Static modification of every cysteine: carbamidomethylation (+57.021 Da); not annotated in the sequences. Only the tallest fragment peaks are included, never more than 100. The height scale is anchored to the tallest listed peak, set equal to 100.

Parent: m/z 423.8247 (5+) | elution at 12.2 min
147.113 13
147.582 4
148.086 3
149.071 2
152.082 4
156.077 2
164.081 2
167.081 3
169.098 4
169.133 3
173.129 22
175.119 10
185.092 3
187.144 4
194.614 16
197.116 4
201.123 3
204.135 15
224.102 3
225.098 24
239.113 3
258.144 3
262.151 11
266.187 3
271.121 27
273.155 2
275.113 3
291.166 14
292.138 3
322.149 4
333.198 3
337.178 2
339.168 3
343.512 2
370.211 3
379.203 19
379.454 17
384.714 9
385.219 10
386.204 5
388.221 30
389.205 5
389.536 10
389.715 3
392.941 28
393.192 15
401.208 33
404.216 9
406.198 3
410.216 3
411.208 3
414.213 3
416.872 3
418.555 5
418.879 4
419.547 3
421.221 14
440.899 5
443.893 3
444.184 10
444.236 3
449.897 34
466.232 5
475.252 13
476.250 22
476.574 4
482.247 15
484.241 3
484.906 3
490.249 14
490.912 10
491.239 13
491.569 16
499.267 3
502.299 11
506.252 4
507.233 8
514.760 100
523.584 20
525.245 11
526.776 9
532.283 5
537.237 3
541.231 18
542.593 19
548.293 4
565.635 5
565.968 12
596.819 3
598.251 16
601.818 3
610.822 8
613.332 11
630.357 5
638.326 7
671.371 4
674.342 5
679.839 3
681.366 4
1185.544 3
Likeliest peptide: HSPVSSTKTERHPPVSPSGK
How sure: 99%
Elemental formula: C90H147N29O30 | Calculated mass: 2114.0869 Da | Error: +0.1 ppm | Cleavages seen: 11 of 19 | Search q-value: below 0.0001 | Neutral mass: 2114.087 Da | Residues whose order the peaks leave open: H1-S2, S5-R11, P14-V15
Interpreted peaks:
m/z 147.11: y(1)
m/z 194.61: y(4)(2+)
m/z 204.14: y(2)
m/z 225.10: b(2)
m/z 273.16: y(3)-18
m/z 291.17: y(3)
m/z 322.15: b(3)
m/z 370.21: y(4)-18
m/z 384.71: y(8)(2+)
m/z 388.22: y(4)
m/z 404.22: b(11)(3+)
m/z 421.22: b(4)
m/z 444.24: y(9)-18(2+)
m/z 449.90: b(12)(3+)
m/z 475.25: y(5)
m/z 482.25: b(13)(3+)
m/z 490.25: b(5)-18
m/z 565.64: y(16)(3+)
m/z 671.37: y(7)
m/z 674.34: b(12)(2+)

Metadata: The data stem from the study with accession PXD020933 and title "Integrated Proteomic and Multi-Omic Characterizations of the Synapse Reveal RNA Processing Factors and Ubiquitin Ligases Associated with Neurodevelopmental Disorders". Organisms in this study: Homo sapiens and Mus musculus. Enzymatic digestion was performed using trypsin. Spectra were acquired by HCD fragmentation; the instrument was Q Exactive.